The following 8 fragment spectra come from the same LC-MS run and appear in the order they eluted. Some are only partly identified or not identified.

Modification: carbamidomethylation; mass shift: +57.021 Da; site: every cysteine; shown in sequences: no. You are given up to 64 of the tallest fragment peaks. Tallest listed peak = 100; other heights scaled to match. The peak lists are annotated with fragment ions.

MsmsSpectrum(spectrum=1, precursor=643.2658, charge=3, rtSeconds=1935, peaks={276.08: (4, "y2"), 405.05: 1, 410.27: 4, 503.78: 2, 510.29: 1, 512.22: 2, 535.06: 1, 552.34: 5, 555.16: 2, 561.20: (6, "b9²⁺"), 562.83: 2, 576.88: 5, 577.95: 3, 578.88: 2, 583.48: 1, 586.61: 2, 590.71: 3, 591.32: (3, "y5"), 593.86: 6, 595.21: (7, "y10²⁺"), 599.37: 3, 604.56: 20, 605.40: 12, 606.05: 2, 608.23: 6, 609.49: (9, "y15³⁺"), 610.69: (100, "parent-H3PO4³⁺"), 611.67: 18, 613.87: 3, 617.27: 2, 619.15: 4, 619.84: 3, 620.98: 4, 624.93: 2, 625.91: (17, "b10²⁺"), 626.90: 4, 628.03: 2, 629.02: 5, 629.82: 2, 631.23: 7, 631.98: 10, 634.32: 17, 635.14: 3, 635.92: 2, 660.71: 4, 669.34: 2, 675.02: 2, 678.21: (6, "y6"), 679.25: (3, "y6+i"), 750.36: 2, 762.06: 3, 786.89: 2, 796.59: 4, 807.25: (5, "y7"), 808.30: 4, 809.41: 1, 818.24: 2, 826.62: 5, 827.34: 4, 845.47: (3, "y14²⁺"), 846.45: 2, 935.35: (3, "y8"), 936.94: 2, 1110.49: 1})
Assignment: THSREQSS[+79.9663]QESGEETR
Match confidence: 0.45
Alternative assignments: THS[+79.9663]REQSSQESGEETR, probability 0.40; THSREQS[+79.9663]SQESGEETR, probability 0.05

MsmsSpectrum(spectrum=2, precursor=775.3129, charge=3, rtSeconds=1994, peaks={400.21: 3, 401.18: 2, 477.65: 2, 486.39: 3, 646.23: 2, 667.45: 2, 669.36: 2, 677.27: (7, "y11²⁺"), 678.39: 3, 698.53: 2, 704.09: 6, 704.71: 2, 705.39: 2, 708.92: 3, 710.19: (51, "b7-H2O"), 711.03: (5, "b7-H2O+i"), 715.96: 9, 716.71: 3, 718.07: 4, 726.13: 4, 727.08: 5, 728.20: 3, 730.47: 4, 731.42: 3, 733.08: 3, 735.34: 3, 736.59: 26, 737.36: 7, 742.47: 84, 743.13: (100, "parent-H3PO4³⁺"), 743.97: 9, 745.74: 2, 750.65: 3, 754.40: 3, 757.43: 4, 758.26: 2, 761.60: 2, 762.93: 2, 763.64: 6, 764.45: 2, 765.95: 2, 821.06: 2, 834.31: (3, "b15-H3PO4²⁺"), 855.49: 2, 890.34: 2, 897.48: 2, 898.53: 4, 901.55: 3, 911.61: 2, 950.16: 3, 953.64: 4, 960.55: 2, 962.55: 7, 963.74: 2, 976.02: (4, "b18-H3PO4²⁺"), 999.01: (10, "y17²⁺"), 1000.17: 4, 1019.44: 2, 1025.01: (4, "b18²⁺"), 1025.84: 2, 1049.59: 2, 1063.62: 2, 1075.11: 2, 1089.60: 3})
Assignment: AKKPESSKDS[+79.9663]S[+79.9663]EDESGPEEK
Match confidence: 0.30
Alternative assignments: AKKPES[+79.9663]SKDS[+79.9663]SEDESGPEEK, probability 0.10; AKKPES[+79.9663]SKDSS[+79.9663]EDESGPEEK, probability 0.10; AKKPESSKDSS[+79.9663]EDES[+79.9663]GPEEK, probability 0.10

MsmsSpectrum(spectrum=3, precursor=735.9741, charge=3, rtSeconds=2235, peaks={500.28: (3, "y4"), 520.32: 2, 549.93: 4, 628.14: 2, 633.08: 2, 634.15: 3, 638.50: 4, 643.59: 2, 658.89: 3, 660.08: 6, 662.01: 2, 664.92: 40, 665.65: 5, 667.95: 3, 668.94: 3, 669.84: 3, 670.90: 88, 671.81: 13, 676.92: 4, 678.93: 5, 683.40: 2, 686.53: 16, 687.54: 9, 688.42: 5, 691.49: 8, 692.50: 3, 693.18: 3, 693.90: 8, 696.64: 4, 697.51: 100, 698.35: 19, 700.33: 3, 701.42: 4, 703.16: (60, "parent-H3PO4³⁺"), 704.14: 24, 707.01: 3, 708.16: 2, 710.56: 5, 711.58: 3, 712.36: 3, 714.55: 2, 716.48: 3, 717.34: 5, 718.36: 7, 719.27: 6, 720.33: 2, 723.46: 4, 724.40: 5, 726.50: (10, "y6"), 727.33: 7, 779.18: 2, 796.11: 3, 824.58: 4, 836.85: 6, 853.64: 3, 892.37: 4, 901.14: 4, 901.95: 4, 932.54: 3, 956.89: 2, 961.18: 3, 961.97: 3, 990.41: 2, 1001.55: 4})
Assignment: [+42.0106]-S[+79.9663]VNSEKSSS[+79.9663]SERPEPQQK
Match confidence: 0.30
Alternative assignments: [+42.0106]-S[+79.9663]VNSEKSS[+79.9663]SSERPEPQQK, probability 0.15; [+42.0106]-S[+79.9663]VNSEKSSSS[+79.9663]ERPEPQQK, probability 0.10; [+42.0106]-SVNS[+79.9663]EKSSS[+79.9663]SERPEPQQK, probability 0.05

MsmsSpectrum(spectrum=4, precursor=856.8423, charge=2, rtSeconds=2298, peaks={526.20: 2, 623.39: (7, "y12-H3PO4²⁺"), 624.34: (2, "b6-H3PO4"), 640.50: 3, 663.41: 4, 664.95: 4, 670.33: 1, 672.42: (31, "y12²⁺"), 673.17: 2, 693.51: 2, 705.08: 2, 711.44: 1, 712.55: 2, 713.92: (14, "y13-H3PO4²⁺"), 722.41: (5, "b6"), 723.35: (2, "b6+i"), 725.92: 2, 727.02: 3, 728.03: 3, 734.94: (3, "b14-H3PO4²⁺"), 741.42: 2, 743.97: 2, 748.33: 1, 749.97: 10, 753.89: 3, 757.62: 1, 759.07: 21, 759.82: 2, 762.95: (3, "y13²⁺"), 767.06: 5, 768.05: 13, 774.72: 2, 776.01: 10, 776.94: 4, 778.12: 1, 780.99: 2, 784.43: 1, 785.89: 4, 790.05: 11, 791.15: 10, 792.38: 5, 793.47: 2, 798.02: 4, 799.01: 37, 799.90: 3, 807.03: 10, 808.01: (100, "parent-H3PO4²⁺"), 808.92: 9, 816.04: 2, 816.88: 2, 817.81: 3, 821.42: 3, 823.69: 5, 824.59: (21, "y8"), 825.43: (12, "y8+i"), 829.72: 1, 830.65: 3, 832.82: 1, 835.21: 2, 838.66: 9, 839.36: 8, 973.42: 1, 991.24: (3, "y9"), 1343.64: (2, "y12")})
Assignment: TST[+79.9663]PVRS[+79.9663]PGGSTMM[+15.9949]K
Match confidence: 0.85
Alternative assignments: TST[+79.9663]PVRSPGGS[+79.9663]TMM[+15.9949]K, probability 0.10
Elemental formula: C62H111N19O29P2S2 | Theoretical neutral mass: 1711.6712 Da | Error: -0.7 ppm | Order taken from the database: T1-S2, P4-R6, P8-K15

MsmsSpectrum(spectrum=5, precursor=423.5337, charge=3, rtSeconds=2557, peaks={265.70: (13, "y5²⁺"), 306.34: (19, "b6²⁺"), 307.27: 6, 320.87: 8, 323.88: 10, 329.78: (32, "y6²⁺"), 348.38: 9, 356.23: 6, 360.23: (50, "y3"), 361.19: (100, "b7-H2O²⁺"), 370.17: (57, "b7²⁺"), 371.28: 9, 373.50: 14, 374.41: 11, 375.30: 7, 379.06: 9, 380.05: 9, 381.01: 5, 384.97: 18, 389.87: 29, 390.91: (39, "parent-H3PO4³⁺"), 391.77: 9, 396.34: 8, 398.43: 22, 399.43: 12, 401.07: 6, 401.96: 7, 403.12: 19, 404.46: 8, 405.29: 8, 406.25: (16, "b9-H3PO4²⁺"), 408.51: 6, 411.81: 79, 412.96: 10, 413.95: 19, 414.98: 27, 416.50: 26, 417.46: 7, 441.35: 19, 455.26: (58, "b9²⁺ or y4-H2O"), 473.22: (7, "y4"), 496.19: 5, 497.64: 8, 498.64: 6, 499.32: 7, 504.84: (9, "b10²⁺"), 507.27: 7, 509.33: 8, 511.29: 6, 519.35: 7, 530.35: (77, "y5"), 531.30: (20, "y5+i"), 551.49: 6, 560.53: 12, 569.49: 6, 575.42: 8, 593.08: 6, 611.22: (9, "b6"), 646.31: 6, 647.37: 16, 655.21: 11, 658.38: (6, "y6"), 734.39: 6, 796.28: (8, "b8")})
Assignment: TGSS[+79.9663]PTQGIVNK
Match confidence: 0.60
Alternative assignments: TGS[+79.9663]SPTQGIVNK, probability 0.25; T[+79.9663]GSSPTQGIVNK, probability 0.15

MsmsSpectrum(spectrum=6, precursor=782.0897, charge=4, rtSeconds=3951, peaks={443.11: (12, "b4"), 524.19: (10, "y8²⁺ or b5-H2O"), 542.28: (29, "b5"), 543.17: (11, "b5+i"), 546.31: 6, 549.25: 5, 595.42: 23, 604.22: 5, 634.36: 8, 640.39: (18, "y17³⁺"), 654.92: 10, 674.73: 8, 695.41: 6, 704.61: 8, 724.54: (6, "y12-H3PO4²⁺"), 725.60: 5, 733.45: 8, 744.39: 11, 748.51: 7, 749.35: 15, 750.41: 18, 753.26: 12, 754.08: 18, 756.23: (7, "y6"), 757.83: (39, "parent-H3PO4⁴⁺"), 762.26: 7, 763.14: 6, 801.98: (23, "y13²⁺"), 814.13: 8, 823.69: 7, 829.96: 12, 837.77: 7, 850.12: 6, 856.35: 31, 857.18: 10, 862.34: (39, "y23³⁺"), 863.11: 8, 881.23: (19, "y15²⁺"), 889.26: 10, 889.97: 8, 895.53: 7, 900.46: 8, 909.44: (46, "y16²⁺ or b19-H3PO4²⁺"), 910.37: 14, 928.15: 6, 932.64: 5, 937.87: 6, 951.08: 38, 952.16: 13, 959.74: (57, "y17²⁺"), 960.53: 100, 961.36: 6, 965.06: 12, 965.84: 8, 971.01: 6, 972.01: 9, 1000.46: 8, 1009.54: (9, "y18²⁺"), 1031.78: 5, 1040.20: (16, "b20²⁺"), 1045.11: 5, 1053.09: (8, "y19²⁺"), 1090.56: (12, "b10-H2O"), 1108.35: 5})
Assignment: TLEVVS[+79.9663]PSQSVTGSAGHTPYYQS[+79.9663]PTDEK
Match confidence: 0.60
Alternative assignments: TLEVVSPS[+79.9663]QSVTGSAGHTPYYQS[+79.9663]PTDEK, probability 0.10; TLEVVS[+79.9663]PSQSVTGSAGHTPYYQSPT[+79.9663]DEK, probability 0.10; TLEVVS[+79.9663]PSQSVTGSAGHTPYY[+79.9663]QSPTDEK, probability 0.05

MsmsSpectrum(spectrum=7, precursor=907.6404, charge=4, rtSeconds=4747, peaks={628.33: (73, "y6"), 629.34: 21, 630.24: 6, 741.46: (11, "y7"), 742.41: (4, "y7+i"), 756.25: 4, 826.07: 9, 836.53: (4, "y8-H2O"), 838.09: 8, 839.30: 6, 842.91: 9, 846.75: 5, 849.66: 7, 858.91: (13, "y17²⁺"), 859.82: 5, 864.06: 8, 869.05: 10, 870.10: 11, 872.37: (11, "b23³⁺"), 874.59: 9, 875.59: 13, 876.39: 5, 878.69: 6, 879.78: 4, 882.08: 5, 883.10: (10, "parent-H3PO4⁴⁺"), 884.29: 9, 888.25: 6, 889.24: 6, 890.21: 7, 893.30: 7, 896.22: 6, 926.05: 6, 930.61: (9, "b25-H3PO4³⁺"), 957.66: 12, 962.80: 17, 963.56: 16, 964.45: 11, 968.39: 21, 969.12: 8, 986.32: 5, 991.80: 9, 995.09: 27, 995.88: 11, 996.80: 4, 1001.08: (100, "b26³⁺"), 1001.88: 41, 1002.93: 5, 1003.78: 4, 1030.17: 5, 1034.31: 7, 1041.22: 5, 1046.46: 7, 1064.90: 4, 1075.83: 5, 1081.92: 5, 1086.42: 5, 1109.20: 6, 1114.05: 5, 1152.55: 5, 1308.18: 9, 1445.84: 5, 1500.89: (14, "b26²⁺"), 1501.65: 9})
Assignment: RCKS[+79.9663]DELQQQQGEEDGAGMEDAACLLPGADLR
Match confidence: 0.80

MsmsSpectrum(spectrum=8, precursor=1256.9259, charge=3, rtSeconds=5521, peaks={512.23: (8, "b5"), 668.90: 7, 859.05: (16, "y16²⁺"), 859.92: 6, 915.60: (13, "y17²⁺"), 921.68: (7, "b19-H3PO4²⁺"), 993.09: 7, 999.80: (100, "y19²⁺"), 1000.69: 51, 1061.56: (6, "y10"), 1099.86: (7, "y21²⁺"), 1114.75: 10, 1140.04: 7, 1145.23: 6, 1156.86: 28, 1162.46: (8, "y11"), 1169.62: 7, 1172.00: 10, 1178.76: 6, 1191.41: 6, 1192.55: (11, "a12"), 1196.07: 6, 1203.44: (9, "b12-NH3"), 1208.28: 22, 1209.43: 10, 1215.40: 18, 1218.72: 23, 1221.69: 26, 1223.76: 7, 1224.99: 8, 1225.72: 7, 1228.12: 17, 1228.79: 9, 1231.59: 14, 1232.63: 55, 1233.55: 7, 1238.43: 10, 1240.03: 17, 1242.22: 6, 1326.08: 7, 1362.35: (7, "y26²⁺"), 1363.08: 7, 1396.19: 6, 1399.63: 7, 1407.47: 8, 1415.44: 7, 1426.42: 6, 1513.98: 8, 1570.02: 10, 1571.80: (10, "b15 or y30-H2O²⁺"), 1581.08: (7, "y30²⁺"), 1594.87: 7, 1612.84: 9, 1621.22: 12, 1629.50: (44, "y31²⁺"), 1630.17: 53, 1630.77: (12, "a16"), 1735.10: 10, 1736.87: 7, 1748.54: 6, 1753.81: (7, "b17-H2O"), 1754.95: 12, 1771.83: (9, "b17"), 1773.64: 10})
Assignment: EATPLPPPENSSS[+79.9663]PSSLPALGPLWTTNEEGGEAVEK
Match confidence: 0.40
Alternative assignments: EATPLPPPENSSSPS[+79.9663]SLPALGPLWTTNEEGGEAVEK, probability 0.30; EATPLPPPENSSSPSS[+79.9663]LPALGPLWTTNEEGGEAVEK, probability 0.10; EATPLPPPENSS[+79.9663]SPSSLPALGPLWTTNEEGGEAVEK, probability 0.05

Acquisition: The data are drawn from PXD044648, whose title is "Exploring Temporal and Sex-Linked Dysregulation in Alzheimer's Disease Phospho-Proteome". Sample: Mus musculus. Experimental condition: material: hippocampus; time: 9 months of age; extract: TiO2-enriched phosphopeptides. Digestion enzyme: trypsin. Fragment spectra were generated by CID and measured on LTQ Orbitrap Elite. Fragment masses are of low resolution, good to about 0.5 m/z.